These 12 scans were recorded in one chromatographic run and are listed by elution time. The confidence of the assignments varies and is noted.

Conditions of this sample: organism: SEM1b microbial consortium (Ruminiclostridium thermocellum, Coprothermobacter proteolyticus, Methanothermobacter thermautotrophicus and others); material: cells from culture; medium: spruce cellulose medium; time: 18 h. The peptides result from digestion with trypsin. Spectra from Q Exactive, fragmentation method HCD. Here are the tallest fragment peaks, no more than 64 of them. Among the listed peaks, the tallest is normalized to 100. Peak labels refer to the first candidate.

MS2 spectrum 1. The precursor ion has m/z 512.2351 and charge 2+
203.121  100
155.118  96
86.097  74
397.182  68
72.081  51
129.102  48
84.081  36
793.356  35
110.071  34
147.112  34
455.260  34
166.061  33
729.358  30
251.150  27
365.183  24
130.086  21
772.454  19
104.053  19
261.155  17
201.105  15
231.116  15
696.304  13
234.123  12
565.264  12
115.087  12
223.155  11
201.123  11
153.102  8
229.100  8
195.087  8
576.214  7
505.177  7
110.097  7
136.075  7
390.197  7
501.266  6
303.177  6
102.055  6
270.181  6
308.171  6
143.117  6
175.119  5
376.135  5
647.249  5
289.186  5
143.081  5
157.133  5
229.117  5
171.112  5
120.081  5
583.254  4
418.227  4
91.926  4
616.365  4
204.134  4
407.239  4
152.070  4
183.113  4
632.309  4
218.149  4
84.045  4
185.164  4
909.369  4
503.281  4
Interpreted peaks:
147.112 → y1+ +K
218.149 → y2+ +A
289.186 → y3+ +A
418.227 → y4+ +E
565.264 → y5+ +M(+15.99)
696.304 → y6+ +M
793.356 → y7+ +P
397.182 → y7++
231.116 → b2+ +VM
129.102 → y1-H2O+
130.086 → y1-NH3+
201.123 → y2-NH3+
201.105 → y4-NH3++
501.266 → y5-CH4SO+
632.309 → y6-CH4SO+
729.358 → y7-CH4SO+
365.183 → y7-CH4SO++
203.121 → a2+
376.135 → PMM(+15.99) internal
505.177 → PMM(+15.99)E internal
576.214 → PMM(+15.99)EA internal
647.249 → PMM(+15.99)EAA internal
72.081 → imm V
84.045 → imm E-H2O
84.081 → imm K-NH3
102.055 → imm E
104.053 → imm M
Sequences that fit:
- VMPMM(+15.99)EAAK | good, 95%
Precursor mass error: -4.1 ppm; Matched intensity: 54%; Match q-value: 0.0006; Neutral mass: 1022.456 Da
Looks chimeric with: IHGVIIEGGK, charge 2, m/z 511.80; its peaks: y2+ 204.134, b2+ 251.150, y3+ 261.155, b3+ 308.171, y4+ 390.197, b4+ 407.239, y5+ 503.281, y6+ 616.365, y8+ 772.454

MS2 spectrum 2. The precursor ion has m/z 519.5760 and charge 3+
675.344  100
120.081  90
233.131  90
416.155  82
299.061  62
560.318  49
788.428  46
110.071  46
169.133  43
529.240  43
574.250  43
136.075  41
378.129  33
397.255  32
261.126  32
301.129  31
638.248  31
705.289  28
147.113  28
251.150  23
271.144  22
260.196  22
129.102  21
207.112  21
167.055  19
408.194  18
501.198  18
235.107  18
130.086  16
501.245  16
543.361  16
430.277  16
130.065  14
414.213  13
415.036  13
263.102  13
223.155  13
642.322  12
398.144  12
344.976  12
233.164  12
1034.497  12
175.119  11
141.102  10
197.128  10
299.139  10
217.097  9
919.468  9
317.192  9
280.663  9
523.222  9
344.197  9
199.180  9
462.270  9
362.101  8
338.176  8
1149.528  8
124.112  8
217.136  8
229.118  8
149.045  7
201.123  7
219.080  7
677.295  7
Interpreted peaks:
147.113 → y1+ +K
260.196 → y2+ +I
397.255 → y3+ +H
560.318 → y4+ +Y
280.663 → y4++
675.344 → y5+ +D
338.176 → y5++
788.428 → y6+ +L
919.468 → y7+ +M
1034.497 → y8+ +D
1149.528 → y9+ +D
261.126 → b2+ +M(+15.99)L
408.194 → b3+ +F
523.222 → b4+ +D
638.248 → b5+ +D
129.102 → y1-H2O+
130.086 → y1-NH3+
197.128 → b2-CH4SO+
344.197 → b3-CH4SO+
574.250 → b5-CH4SO+
705.289 → b6-CH4SO+
233.131 → a2+
201.123 → LD-CO internal
223.155 → HI-CO internal
229.118 → LD internal
235.107 → FD-CO internal
251.150 → HI internal
263.102 → FD internal
301.129 → YH internal
362.101 → DDM internal
378.129 → FDD internal
414.213 → YHI internal
416.155 → DYH internal
529.240 → LDYH internal
110.071 → imm H
120.081 → imm F
136.075 → imm Y
Sequences that fit:
- M(+15.99)LFDDMLDYHIK | firm, 99%
Precursor mass error: +0.7 ppm; Matched intensity: 73%; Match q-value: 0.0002; Neutral mass: 1555.706 Da

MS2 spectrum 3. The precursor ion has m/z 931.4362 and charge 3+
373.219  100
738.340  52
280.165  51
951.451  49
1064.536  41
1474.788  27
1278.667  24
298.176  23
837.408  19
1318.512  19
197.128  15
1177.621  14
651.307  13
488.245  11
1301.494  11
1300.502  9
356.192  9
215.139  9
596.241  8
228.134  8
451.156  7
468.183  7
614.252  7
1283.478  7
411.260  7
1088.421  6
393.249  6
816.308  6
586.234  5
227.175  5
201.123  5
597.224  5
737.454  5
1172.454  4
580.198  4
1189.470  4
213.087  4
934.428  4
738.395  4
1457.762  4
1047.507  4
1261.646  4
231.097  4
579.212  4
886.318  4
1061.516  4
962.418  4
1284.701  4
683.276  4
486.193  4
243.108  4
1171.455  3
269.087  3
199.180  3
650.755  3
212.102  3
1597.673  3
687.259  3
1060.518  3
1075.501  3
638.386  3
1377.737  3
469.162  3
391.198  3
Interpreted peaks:
373.219 → y3+ +PTR
488.245 → y4+ +D
651.307 → y5+ +Y
738.340 → y6+ +S
837.408 → y7+ +V
951.451 → y8+ +N
1064.536 → y9+ +L
1177.621 → y10+ +I
1278.667 → y11+ +T
1377.737 → y12+ +V
1474.788 → y13+ +P
486.193 → b5+
614.252 → b6+ +Q
816.308 → b8+ +SD
1088.421 → b11+ +SGQ
1189.470 → b12+ +T
1318.512 → b13+ +E
356.192 → y3-NH3+
934.428 → y8-NH3+
1047.507 → y9-NH3+
1261.646 → y11-NH3+
1457.762 → y13-NH3+
468.183 → b5-H2O+
469.162 → b5-NH3+
596.241 → b6-H2O+
597.224 → b6-NH3+
683.276 → b7-H2O+
886.318 → b9-NH3+
1171.455 → b12-H2O+
1300.502 → b13-H2O+
1301.494 → b13-NH3+
1597.673 → b16-H2O+
197.128 → PV internal
199.180 → IL-CO internal
201.123 → VT internal
213.087 → DP internal
215.139 → TI internal
227.175 → IL internal
228.134 → LN internal
231.097 → TE internal
243.108 → NQ internal
280.165 → PVT-H2O internal
298.176 → PVT internal
411.260 → PVTI internal
638.386 → PVTILN internal
1172.454 → b12-H2O+ M+1
Sequences that fit:
- EAGNNQSDSGQTEPVTILNVSYDPTR | firm, 99%
Precursor mass error: -1.0 ppm; Matched intensity: 89%; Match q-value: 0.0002; Neutral mass: 2791.287 Da

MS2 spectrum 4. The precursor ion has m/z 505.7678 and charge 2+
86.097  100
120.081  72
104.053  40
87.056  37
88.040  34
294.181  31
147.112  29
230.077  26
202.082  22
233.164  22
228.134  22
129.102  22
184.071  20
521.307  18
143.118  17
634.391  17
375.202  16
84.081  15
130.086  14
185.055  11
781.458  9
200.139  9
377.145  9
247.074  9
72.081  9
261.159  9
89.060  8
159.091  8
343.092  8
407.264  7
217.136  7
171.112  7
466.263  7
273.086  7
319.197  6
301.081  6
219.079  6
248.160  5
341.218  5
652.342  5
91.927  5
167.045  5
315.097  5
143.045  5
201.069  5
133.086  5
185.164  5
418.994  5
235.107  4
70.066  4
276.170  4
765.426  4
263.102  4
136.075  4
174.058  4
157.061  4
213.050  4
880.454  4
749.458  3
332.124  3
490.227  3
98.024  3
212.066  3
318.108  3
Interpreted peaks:
147.112 → y1+ +K
294.181 → y2+ +F
407.264 → y3+ +I
521.307 → y4+ +N
261.159 → y4++
634.391 → y5+ +I
781.458 → y6+ +F
230.077 → b2+ +ND
377.145 → b3+ +F
490.227 → b4+ +I
129.102 → y1-H2O+
130.086 → y1-NH3+
276.170 → y2-H2O+
212.066 → b2-H2O+
213.050 → b2-NH3+
87.056 → a1+
202.082 → a2+
200.139 → IN-CO internal
228.134 → IN internal
235.107 → DF-CO internal
263.102 → DF internal
341.218 → INI internal
375.202 → FIN internal
84.081 → imm K-NH3
86.097 → imm L/I
88.040 → imm D
120.081 → imm F
Sequences that fit:
- NDFINIFK | firm, 99%
Precursor mass error: -2.2 ppm; Matched intensity: 66%; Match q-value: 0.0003; Neutral mass: 1009.521 Da
Looks chimeric with: MDLWFATK, charge 2, m/z 506.25; its peaks: b2+ 247.074, y2+ 248.160, y3+ 319.197, y4+ 466.263, y5+ 652.342, y6+ 765.426, y7+ 880.454

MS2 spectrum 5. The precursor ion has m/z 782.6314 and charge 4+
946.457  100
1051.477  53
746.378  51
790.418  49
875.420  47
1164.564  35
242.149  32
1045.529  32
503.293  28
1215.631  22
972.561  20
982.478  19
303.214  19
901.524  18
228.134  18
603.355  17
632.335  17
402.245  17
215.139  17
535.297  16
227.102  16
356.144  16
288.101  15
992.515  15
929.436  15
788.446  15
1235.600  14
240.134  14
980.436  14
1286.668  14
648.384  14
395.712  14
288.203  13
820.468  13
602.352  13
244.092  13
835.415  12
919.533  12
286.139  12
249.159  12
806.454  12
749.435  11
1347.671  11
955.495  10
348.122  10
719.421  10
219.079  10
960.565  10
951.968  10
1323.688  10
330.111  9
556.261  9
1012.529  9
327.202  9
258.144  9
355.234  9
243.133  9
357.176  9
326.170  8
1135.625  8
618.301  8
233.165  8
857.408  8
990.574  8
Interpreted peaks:
288.203 → y2+ +IR
402.245 → y3+ +N
503.293 → y4+ +T
632.335 → y5+ +E
746.378 → y6+ +N
875.420 → y7+ +E
946.457 → y8+ +A
1045.529 → y9+ +V
1215.631 → y11+ +GL
1286.668 → y12+ +A
982.478 → y18++
258.144 → b3+ +GTV
980.436 → b10+
1051.477 → b11+ +A
1164.564 → b12+ +I
1235.600 → b13+ +A
618.301 → b13++
857.408 → y7-H2O+
929.436 → y8-NH3+
240.134 → b3-H2O+
219.079 → AM(+15.99) internal
228.134 → NI internal
242.149 → AGL internal
244.092 → EN internal
286.139 → VEG internal
327.202 → AAIA internal
Sequences that fit:
- GTVVEGHNDAAIAM(+15.99)SLC(+57.02)VAGLVAENETNIR | firm, 99%
Precursor mass error: -3.5 ppm; Matched intensity: 55%; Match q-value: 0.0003; Neutral mass: 3126.496 Da

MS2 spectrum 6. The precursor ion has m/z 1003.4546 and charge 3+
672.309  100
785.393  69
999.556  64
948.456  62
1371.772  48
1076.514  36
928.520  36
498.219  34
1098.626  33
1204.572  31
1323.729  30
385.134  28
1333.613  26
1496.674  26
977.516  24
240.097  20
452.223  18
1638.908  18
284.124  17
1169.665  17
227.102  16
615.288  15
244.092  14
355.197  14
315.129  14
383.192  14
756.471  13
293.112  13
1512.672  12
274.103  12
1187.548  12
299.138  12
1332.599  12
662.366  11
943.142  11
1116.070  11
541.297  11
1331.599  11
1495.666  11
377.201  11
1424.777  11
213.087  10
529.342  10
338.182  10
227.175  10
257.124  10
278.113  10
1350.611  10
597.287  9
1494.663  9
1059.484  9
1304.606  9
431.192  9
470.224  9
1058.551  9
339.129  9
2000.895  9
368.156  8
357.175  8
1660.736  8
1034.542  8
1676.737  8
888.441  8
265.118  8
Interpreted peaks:
338.182 → y2+ +YR
452.223 → y3+ +N
615.288 → y4+ +Y
672.309 → y5+ +G
785.393 → y6+ +L
948.456 → y7+ +Y
1076.514 → y8+ +Q
1204.572 → y9+ +Q
1333.613 → y10+ +E
1496.674 → y11+ +Y
1512.672 → b13+
1059.484 → y8-NH3+
1187.548 → y9-NH3+
213.087 → b2-H2O+
385.134 → b4-H2O+
498.219 → b5-H2O+
1331.599 → b12-H2O+
1494.663 → b13-H2O+
227.175 → LL internal
244.092 → EN internal
257.124 → QQ internal
265.118 → YE-CO internal
274.103 → TGD internal
278.113 → YN internal
293.112 → YE internal
357.175 → LEN internal
1332.599 → b12-H2O+ M+1
1495.666 → b13-H2O+ M+1
Sequences that fit:
- ETGDLLENHGPWYYEQQYLGYNYR | good, 90%
Precursor mass error: +0.2 ppm; Matched intensity: 52%; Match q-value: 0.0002; Neutral mass: 3007.342 Da

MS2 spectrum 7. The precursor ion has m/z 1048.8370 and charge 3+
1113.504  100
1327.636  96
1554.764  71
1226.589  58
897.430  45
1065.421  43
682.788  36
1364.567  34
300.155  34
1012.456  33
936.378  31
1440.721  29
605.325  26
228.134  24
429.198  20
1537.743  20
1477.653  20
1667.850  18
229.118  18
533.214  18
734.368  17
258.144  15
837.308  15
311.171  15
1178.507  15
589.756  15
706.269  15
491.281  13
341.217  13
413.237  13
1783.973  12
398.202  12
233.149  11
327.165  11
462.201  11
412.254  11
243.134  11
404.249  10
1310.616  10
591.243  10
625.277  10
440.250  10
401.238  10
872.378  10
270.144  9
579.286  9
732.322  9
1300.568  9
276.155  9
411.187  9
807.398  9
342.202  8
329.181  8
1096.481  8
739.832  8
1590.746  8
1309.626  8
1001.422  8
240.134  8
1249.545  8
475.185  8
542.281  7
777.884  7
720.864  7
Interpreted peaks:
276.155 → y2+ +EK
404.249 → y3+ +K
491.281 → y4+ +S
605.325 → y5+ +N
734.368 → y6+ +E
897.430 → y7+ +Y
1012.456 → y8+ +D
1113.504 → y9+ +T
1226.589 → y10+ +I
1327.636 → y11+ +T
1440.721 → y12+ +L
720.864 → y12++
1554.764 → y13+ +N
777.884 → y13++
1667.850 → y14+ +I
462.201 → b4+
591.243 → b5+ +E
706.269 → b6+ +D
837.308 → b7+ +M
936.378 → b8+ +V
1065.421 → b9+ +E
533.214 → b9++
1178.507 → b10+ +I
589.756 → b10++
1249.545 → b11+ +A
625.277 → b11++
1364.567 → b12+ +D
682.788 → b12++
1477.653 → b13+ +L
1590.746 → b14+ +I
258.144 → y2-H2O+
1096.481 → y9-NH3+
1309.626 → y11-H2O+
1310.616 → y11-NH3+
1537.743 → y13-NH3+
398.202 → b4-CH4SO+
872.378 → b8-CH4SO+
1001.422 → b9-CH4SO+
1300.568 → b12-CH4SO+
228.134 → IN internal
229.118 → VE internal
243.134 → EI internal
300.155 → IAD internal
311.171 → NLT-H2O internal
329.181 → NLT internal
341.217 → LIN internal
342.202 → VEI internal
413.237 → VEIA internal
429.198 → EIAD internal
475.185 → EDMV internal
Sequences that fit:
- GM(+15.99)KEEDMVEIADLINLTITDYENSKEK | firm, 99%
Precursor mass error: +0.1 ppm; Matched intensity: 89%; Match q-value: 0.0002; Neutral mass: 3143.489 Da

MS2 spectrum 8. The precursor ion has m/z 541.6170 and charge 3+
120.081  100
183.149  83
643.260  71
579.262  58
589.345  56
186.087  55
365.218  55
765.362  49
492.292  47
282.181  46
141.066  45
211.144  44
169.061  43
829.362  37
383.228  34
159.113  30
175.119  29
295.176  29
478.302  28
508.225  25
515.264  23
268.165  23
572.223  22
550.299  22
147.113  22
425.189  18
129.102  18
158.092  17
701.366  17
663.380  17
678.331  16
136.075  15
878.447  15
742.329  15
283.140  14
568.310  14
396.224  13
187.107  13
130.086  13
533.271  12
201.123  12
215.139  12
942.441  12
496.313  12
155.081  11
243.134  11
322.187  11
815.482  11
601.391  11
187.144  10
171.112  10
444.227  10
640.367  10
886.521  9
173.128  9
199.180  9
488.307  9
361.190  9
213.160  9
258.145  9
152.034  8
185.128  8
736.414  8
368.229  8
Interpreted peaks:
147.113 → y1+ +K
425.189 → y3+ +MM(+15.99)
572.223 → y4+ +M(+15.99)
643.260 → y5+ +A
742.329 → y6+ +V
829.362 → y7+ +S
942.441 → y8+ +L
186.087 → b2+ +AN
283.140 → b3+ +P
396.224 → b4+ +I
568.310 → b6+ +AT
129.102 → y1-H2O+
130.086 → y1-NH3+
361.190 → y3-CH4SO+
508.225 → y4-CH4SO+
579.262 → y5-CH4SO+
678.331 → y6-CH4SO+
765.362 → y7-CH4SO+
878.447 → y8-CH4SO+
169.061 → b2-NH3+
550.299 → b6-H2O+
663.380 → b7-H2O+
158.092 → a2+
368.229 → a4+
258.145 → SVA internal
282.181 → PIA internal
383.228 → PIAT internal
496.313 → PIATI internal
Sequences that fit:
- ANPIATILSVAM(+15.99)MM(+15.99)K | tentative, 50%
- ANPIATILSVAM(+15.99)M(+15.99)MK | tentative, 45%
Positional isomers that this scan does not fully resolve.
Neutral mass: 1621.829 Da

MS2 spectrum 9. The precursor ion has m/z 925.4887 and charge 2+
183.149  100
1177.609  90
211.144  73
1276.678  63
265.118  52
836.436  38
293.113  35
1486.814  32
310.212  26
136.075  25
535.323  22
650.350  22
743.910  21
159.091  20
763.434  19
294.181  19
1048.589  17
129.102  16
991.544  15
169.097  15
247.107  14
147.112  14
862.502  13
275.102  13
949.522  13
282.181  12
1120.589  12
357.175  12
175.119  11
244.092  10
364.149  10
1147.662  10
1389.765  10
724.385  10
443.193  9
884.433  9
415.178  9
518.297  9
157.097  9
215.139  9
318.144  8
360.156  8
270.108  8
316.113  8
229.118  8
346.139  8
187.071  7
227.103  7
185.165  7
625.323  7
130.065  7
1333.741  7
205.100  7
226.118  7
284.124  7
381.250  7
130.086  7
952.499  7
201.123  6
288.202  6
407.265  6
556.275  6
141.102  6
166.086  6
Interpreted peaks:
147.112 → y1+ +K
294.181 → y2+ +F
407.265 → y3+ +L
535.323 → y4+ +Q
650.350 → y5+ +D
763.434 → y6+ +I
862.502 → y7+ +V
991.544 → y8+ +E
1120.589 → y9+ +E
1177.609 → y10+ +G
1276.678 → y11+ +V
1389.765 → y12+ +I
1486.814 → y13+ +P
743.910 → y13++
293.113 → b2+ +EY
364.149 → b3+ +A
129.102 → y1-H2O+
130.086 → y1-NH3+
518.297 → y4-NH3+
275.102 → b2-H2O+
346.139 → b3-H2O+
443.193 → b4-H2O+
556.275 → b5-H2O+
265.118 → a2+
141.102 → AP-CO internal
157.097 → VG internal
169.097 → AP internal
183.149 → PI-CO internal
187.071 → GE internal
201.123 → EV-CO internal
211.144 → PI internal
229.118 → EV internal
244.092 → DQ internal
282.181 → API internal
310.212 → PIV internal
316.113 → GEE internal
357.175 → IDQ internal
381.250 → APIV internal
415.178 → VGEE internal
625.323 → PIVGEE internal
136.075 → imm Y
Sequences that fit:
- EYAPIVGEEVIDQLFK | good, 90%
Precursor mass error: +6.4 ppm; Matched intensity: 78%; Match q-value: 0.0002; Neutral mass: 1848.963 Da

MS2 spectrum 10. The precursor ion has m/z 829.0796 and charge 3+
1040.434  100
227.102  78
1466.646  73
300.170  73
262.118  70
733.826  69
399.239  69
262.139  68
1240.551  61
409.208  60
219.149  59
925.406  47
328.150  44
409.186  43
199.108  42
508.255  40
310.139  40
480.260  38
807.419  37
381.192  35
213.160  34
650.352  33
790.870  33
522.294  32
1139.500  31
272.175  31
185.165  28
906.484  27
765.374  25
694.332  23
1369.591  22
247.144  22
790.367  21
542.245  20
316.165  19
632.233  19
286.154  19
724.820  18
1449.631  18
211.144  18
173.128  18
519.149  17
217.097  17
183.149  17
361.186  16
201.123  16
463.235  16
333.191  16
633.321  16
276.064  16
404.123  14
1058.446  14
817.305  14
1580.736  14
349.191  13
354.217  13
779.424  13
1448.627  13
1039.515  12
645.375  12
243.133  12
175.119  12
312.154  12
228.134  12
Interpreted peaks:
262.139 → y2+ +DK
409.208 → y3+ +F
522.294 → y4+ +L
650.352 → y5+ +Q
765.374 → y6+ +D
925.406 → y7+ +C(+57.02)
1040.434 → y8+ +D
1139.500 → y9+ +V
1240.551 → y10+ +T
1369.591 → y11+ +E
1466.646 → y12+ +P
733.826 → y12++
790.367 → y13++ +L
262.118 → b3+ +GGF
409.186 → b4+ +F
508.255 → b5+ +V
694.332 → b6+ +W
807.419 → b7+ +L
906.484 → b8+ +V
633.321 → y5-NH3+
1448.627 → y12-H2O+
724.820 → y12-H2O++
381.192 → a4+
480.260 → a5+
779.424 → a7+
173.128 → TV-CO internal
183.149 → LP-CO internal
185.165 → LV-CO internal
199.108 → PE-CO internal
201.123 → TV internal
211.144 → LP internal
213.160 → LV internal
219.149 → FV-CO internal
227.102 → PE internal
247.144 → FV internal
272.175 → WL-CO internal
276.064 → DC(+57.02) internal
286.154 → VW internal
300.170 → WL internal
310.139 → PET-H2O internal
328.150 → PET internal
399.239 → VWL internal
404.123 → C(+57.02)DQ internal
519.149 → DC(+57.02)DQ internal
542.245 → PETVD internal
790.870 → y13++ M+1
1449.631 → y12-H2O+ M+1
Sequences that fit:
- GGFFVWLVLPETVDC(+57.02)DQLFDK | good, 90%
Precursor mass error: +5.4 ppm; Matched intensity: 88%; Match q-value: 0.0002; Neutral mass: 2484.217 Da

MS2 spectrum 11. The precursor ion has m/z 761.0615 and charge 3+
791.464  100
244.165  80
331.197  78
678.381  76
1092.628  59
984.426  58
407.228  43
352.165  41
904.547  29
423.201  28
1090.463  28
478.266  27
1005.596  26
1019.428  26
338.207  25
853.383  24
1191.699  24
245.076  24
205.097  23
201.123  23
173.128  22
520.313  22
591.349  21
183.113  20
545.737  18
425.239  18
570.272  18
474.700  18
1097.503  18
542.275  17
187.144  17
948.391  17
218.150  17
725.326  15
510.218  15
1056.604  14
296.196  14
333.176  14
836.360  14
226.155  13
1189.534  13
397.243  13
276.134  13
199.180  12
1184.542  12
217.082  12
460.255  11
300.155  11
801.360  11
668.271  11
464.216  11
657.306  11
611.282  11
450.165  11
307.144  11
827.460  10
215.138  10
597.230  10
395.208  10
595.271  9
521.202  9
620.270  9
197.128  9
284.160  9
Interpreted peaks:
244.165 → y2+ +PK
331.197 → y3+ +S
478.266 → y4+ +F
591.349 → y5+ +L
678.381 → y6+ +S
791.464 → y7+ +L
904.547 → y8+ +I
1005.596 → y9+ +T
1092.628 → y10+ +S
1191.699 → y11+ +V
205.097 → b2+ +FG
352.165 → b3+ +F
423.201 → b4+ +A
570.272 → b5+ +F
657.306 → b6+ +S
801.360 → b8+ +SG
948.391 → b9+ +M(+15.99)
1019.428 → b10+ +A
1090.463 → b11+ +A
1189.534 → b12+ +V
226.155 → y2-H2O+
460.255 → y4-H2O+
395.208 → a4+
542.275 → a5+
173.128 → LS-CO internal
183.113 → LS-H2O internal
187.144 → TI-CO internal
197.128 → TI-H2O internal
201.123 → LS internal
215.138 → TI internal
276.134 → GFA internal
Sequences that fit:
- FGFAFSSGM(+15.99)AAVSTILSLFSPK | good, 90%
Precursor mass error: +5.5 ppm; Matched intensity: 62%; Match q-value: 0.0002; Neutral mass: 2280.163 Da

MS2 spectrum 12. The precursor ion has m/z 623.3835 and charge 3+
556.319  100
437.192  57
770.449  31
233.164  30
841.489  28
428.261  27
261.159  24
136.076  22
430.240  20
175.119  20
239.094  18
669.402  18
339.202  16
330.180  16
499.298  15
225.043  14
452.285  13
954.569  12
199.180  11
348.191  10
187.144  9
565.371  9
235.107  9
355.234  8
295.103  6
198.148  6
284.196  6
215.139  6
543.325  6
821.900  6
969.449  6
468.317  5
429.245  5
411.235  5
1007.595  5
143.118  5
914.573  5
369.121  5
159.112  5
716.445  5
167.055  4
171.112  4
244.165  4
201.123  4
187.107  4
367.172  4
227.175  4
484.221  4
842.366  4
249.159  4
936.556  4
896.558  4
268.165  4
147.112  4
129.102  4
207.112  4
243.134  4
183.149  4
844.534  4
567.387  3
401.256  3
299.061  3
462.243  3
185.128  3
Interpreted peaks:
175.119 → y1+ +R
428.261 → y4+ +GPV
499.298 → y5+ +A
556.319 → y6+ +G
669.402 → y7+ +L
770.449 → y8+ +T
841.489 → y9+ +A
954.569 → y10+ +L
261.159 → b2+ +LF
348.191 → b3+ +S
914.573 → b9+
411.235 → y4-NH3+
936.556 → y10-H2O+
1007.595 → y11-H2O+
330.180 → b3-H2O+
429.245 → b4-H2O+
896.558 → b9-H2O+
233.164 → a2+
143.118 → LG-CO internal
159.112 → SV-CO internal
171.112 → LG internal
185.128 → LA internal
187.107 → SV internal
187.144 → TL-CO internal
199.180 → LL-CO internal
207.112 → FS-CO internal
215.139 → TL internal
227.175 → LL internal
235.107 → FS internal
284.196 → LGL internal
355.234 → GLLA internal
Sequences that fit:
- LFSVLGLLALATLGAGPVR | firm, 99%
Precursor mass error: -0.4 ppm; Matched intensity: 61%; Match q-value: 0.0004; Neutral mass: 1867.129 Da